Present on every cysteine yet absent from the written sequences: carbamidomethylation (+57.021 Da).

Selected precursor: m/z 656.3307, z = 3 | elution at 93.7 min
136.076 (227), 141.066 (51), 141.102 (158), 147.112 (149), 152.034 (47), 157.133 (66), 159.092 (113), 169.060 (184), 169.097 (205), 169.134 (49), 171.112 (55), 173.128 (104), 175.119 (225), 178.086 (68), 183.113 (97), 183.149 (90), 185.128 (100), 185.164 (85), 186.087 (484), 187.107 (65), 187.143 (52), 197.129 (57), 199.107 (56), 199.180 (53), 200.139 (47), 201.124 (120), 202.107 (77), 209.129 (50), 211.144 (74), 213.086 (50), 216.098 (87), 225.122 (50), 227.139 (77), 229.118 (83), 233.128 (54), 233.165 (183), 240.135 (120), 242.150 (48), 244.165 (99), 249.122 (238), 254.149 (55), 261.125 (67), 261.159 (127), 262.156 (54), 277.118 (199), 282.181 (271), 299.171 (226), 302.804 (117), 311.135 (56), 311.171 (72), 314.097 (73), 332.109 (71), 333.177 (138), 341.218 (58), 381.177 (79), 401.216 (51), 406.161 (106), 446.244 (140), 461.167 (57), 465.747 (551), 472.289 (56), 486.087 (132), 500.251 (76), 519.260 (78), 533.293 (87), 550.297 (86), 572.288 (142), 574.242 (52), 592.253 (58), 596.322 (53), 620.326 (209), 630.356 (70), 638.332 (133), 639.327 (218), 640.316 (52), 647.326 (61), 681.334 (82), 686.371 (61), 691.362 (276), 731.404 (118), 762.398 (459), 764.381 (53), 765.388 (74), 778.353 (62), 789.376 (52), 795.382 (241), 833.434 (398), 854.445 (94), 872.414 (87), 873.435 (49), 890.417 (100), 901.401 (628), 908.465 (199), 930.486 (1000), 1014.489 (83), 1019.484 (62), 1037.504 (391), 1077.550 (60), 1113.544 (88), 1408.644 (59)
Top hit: GQLFIDDTFPAAASSIGEK
Conf.: 99%
Molecular formula: C88H135N21O30
Monoisotopic mass: 1965.9684 Da
Bonds covered: 15 of 18
Source protein: Calpain-13 (Capn13, Q3UW68)
Protein's organism: Mus musculus
Marked peaks:
- y10, 930.486
- y10(2+), 465.747
- b2, 186.087
- y8, 762.398
- y9, 833.434
- y7, 691.362
- b3, 299.171
- y6, 620.326
- b2-NH3, 169.060
- y1, 147.112
- b4, 446.244
- y3, 333.177
- int(PAA), 240.135
- b8, 890.417
- b8-H2O, 872.414
- y5, 533.293
- int(DDT-H2O), 314.097
- int(PAAA), 311.171
- int(DDT), 332.109
- b9-H2O, 1019.484
- y13(2+), 647.326
- y11, 1077.550
- y14, 1408.644
- b7, 789.376

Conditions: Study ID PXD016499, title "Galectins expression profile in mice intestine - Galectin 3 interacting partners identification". The sample under study is from Mus musculus. Cleavage enzyme: trypsin. Fragmentation was done with HCD.